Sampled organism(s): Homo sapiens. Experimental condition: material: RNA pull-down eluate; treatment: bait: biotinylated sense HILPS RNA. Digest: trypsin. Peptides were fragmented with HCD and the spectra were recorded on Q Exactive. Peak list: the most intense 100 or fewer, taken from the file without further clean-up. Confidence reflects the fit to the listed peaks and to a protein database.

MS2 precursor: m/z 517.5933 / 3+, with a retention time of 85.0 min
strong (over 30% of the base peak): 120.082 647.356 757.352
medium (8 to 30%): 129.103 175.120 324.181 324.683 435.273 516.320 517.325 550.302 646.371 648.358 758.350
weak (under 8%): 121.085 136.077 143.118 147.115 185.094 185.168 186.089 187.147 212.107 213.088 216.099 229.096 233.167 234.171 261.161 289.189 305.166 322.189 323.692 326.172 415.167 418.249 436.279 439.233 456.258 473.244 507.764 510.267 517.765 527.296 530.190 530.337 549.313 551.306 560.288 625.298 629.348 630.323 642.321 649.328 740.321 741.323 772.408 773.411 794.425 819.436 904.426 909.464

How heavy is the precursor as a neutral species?
1549.758 Da, where the mass equals 3 times (m/z − 1.00728).

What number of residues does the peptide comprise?
13 amino acid residues.

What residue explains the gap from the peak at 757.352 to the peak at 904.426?
The two peaks differ by 147.074; this matches phenylalanine (F), residue mass 147.068.

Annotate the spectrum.
120.08  immonium F
647.36  y5
757.35  b7
550.30  y4
324.18  y5^2+
435.27  y3
648.36  y5 iso1
758.35  b7 iso1
175.12  y1
324.68  y5^2+ iso1
121.09  immonium F iso1
233.17  LF-28 internal
904.43  b8
642.32  b6
213.09  PN[Deamidated] internal
527.30  b5
439.23  b4-17
229.10  NN internal
456.26  b4
551.31  y4 iso1
322.19  y2
794.43  y6
909.46  y7
625.30  b6-17
436.28  y3 iso1
326.17  PN[Deamidated]L internal
630.32  y5-17
510.27  b5-17
185.09  PN[Deamidated]-28 internal
740.32  b7-17
234.17  LF-28 internal iso1
186.09  NA internal
473.24  FPN[Deamidated]L internal
261.16  LF internal
418.25  y3-17
741.32  b7-17 iso1
305.17  y2-17

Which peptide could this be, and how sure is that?
1. KVNNADDFPN[Deamidated]LFR, 0.99

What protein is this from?
Acetyl-CoA carboxylase 1 (ACACA, Q13085), residues 323 to 335.